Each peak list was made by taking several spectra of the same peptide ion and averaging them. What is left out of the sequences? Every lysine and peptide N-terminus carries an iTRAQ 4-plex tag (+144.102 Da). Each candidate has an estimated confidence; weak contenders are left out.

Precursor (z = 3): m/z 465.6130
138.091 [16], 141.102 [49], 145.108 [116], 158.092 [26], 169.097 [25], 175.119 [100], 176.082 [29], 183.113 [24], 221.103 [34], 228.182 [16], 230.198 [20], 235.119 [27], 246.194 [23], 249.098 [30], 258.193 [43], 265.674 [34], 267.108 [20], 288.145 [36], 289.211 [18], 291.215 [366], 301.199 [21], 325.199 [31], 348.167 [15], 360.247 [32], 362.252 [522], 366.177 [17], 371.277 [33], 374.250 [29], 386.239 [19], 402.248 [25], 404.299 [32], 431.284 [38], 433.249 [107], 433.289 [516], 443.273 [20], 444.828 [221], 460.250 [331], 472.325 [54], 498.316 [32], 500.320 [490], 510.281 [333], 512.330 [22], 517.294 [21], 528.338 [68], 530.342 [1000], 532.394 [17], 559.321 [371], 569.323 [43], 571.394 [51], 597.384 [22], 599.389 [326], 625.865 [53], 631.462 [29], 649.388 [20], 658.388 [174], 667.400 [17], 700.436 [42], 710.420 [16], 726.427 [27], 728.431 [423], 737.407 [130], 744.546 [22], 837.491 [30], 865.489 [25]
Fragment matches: 291.215 -> y1 +K, 362.252 -> y2 +A, 433.289 -> y3 +A, 530.342 -> y4 +P, 265.674 -> y4^2, 667.400 -> y5 +H, 569.323 -> y9^2, 258.193 -> b1 +L, 371.277 -> b2 +L, 500.320 -> b3 +E, 599.389 -> b4 +V, 728.431 -> b5 +E, 865.489 -> b6 +H, 433.249 -> b6^2, 517.294 -> b8^2 +PA, 512.330 -> y4-18, 710.420 -> b5-18, 230.198 -> a1, 472.325 -> a3, 571.394 -> a4, 700.436 -> a5, 837.491 -> a6, 141.102 -> int. PA-28, 169.097 -> int. PA, 235.119 -> int. HP, 249.098 -> int. EH-18, 267.108 -> int. EH, 348.167 -> int. VEH-18, 366.177 -> int. VEH, 145.108 -> tag ion
Potential peptides: {"LLEVEHPAAK": 0.99}
Formula: C58[13C]6H107N15[15N]2O17 | Monoisotopic mass: 1393.8173 Da | Share of listed intensity explained: 65% | Bond coverage: 9 of 9 | Stretches of unproven order: none

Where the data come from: The biological source of the sample is Plasmodium falciparum. Frag. method: HCD.